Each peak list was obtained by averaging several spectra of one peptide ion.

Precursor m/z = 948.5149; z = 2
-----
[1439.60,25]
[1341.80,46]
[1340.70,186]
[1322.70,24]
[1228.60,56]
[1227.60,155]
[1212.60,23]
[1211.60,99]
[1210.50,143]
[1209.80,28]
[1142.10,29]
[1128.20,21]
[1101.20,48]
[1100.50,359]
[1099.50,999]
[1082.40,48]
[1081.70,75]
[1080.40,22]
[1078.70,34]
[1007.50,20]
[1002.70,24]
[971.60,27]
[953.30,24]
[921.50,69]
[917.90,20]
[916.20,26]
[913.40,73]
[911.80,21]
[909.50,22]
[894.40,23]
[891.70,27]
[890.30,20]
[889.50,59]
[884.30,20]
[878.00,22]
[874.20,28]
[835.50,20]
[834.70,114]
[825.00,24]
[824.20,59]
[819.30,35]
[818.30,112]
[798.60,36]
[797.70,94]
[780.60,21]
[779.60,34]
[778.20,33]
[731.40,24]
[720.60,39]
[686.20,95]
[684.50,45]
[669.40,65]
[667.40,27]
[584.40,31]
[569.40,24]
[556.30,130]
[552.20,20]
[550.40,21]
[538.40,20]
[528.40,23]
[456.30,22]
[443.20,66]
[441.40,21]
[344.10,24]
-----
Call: IDIDVLQPLASFGATAHK (99%)
Modifications: none | Chemical formula: C86H138N22O26 | Theoretical neutral mass: 1895.0153 Da | Matched intensity: 65% | Species: Schizosaccharomyces pombe | Order not fixed by the main ion series: I1-D2, I3-V5, G13-A14, T15-K18
Explained peaks:
* 456.30 = y4
* 584.40 = y6
* 731.40 = y7
* 818.30 = y8
* 889.50 = y9
* 1099.50 = y11
* 550.40 = y11 2+
* 1227.60 = y12
* 1340.70 = y13
* 834.70 = y16 2+
* 556.30 = b5
* 669.40 = b6
* 894.40 = b8
* 1007.50 = b9
* 1078.70 = b10
* 1210.50 = y12-NH3
* 1322.70 = y13-H2O
* 538.40 = b5-H2O
* 819.30 = y8 M+1
* 1100.50 = y11 M+1
* 1211.60 = y12-NH3 M+1
* 1228.60 = y12 M+1

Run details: Species of origin: Schizosaccharomyces pombe. Fragmentation: CID. Fragment tolerance: 0.5 m/z.